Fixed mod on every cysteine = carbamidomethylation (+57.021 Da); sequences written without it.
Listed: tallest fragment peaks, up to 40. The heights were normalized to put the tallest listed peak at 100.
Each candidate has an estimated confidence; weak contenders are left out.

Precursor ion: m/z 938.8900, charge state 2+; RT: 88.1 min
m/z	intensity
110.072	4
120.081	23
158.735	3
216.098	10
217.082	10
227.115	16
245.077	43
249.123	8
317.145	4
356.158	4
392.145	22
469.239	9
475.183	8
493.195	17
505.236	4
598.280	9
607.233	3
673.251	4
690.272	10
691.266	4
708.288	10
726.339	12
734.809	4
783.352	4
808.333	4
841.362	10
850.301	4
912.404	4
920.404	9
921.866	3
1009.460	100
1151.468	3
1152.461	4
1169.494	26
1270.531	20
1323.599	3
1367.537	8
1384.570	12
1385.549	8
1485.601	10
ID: DEFTNTCPADQEIEHA (99%)
Mods: only the fixed ones | Molecular formula: C77H113N21O32S | Error: +3.9 ppm | From protein: Chloride intracellular channel protein 6 (CLIC6, Q96NY7) | Protein positions: 680-695 | Organism: Homo sapiens
What each peak is:
110.072	4	imm(H)
120.081	23	imm(F)
158.735	3	?
216.098	10	TN internal
217.082	10	a2
227.115	16	y2
245.077	43	b2
249.123	8	FT internal
317.145	4	TNT internal
356.158	4	y3
392.145	22	b3
469.239	9	y4
475.183	8	b4-H2O
493.195	17	b4
505.236	4	y9++
598.280	9	y5
607.233	3	b5
673.251	4	?
690.272	10	b6-H2O
691.266	4	b6-NH3
708.288	10	b6
726.339	12	y6
734.809	4	y13-NH3++
783.352	4	?
808.333	4	y14-NH3++
841.362	10	y7
850.301	4	b7-H2O
912.404	4	y8
920.404	9	?
921.866	3	?
1009.460	100	y9
1151.468	3	y10-H2O
1152.461	4	y10-NH3
1169.494	26	y10
1270.531	20	y11
1323.599	3	?
1367.537	8	y12-NH3
1384.570	12	y12
1385.549	8	?
1485.601	10	y13

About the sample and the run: The specimen is from Homo sapiens. Peptide fragmentation: HCD.